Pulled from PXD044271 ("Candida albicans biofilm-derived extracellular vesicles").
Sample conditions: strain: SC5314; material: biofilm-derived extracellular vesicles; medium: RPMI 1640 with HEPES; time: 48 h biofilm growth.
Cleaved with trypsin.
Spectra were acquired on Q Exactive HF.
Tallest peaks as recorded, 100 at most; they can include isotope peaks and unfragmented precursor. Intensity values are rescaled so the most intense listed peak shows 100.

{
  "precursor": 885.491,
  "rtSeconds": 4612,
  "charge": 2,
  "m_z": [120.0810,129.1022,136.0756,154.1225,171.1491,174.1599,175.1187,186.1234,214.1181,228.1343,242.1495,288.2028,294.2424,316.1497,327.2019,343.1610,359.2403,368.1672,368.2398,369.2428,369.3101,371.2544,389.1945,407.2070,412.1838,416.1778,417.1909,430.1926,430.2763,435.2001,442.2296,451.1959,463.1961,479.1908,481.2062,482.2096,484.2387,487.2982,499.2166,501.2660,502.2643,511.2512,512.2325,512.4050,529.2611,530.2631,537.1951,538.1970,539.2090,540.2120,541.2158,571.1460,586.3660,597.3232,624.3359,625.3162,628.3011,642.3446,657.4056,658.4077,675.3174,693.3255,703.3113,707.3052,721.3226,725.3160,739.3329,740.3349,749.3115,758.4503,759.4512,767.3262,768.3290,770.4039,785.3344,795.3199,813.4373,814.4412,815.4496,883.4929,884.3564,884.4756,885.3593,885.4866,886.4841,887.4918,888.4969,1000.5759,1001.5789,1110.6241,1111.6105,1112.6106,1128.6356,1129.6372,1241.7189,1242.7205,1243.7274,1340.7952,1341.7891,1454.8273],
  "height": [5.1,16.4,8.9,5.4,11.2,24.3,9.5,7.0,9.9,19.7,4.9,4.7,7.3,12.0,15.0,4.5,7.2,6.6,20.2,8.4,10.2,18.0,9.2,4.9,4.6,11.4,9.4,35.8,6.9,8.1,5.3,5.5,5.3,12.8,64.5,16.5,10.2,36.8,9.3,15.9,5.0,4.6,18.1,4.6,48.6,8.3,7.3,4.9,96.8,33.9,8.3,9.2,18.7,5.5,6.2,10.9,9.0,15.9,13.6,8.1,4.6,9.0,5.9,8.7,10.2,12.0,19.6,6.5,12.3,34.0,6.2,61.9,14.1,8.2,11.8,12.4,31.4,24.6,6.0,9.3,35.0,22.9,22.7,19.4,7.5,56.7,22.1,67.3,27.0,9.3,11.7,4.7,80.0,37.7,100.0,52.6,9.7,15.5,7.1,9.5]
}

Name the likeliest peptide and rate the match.
SDINVLQLETAVGAAIR
Estimated probability: 0.99

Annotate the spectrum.
175.1187 → y1 +R
288.2028 → y2 +I
359.2403 → y3 +A
430.2763 → y4 +A
487.2982 → y5 +G
586.3660 → y6 +V
657.4056 → y7 +A
758.4503 → y8 +T
887.4918 → y9 +E
1000.5759 → y10 +L
1128.6356 → y11 +Q
1241.7189 → y12 +L
1340.7952 → y13 +V
1454.8273 → y14 +N
316.1497 → b3 +SDI
430.1926 → b4 +N
529.2611 → b5 +V
642.3446 → b6 +L
770.4039 → b7 +Q
883.4929 → b8 +L
1110.6241 → y11-H2O
1111.6105 → y11-NH3
412.1838 → b4-H2O
511.2512 → b5-H2O
512.2325 → b5-NH3
624.3359 → b6-H2O
625.3162 → b6-NH3
501.2660 → a5
885.4866 → precursor++
186.1234 → internal-NV-CO
214.1181 → internal-NV
228.1343 → internal-IN
242.1495 → internal-LQ
327.2019 → internal-INV
343.1610 → internal-DIN
442.2296 → internal-DINV
530.2631 → b5 13C
658.4077 → y7 13C
759.4512 → y8 13C
888.4969 → y9 13C
1001.5789 → y10 13C
1112.6106 → y11-NH3 13C
1129.6372 → y11 13C
1242.7205 → y12 13C
1243.7274 → y12 13C2
1341.7891 → y13 13C

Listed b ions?
b3, b4, b5, b6, b7 and b8.

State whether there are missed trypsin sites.
It has none.

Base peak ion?
The peak at m/z 1241.7189 comes from y12, that is, the last 12 residues (LQLETAVGAAIR), charge 1+.

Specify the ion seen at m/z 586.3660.
You are looking at y6 at m/z 586.3660, which corresponds to the last 6 residues (VGAAIR), charge 1+.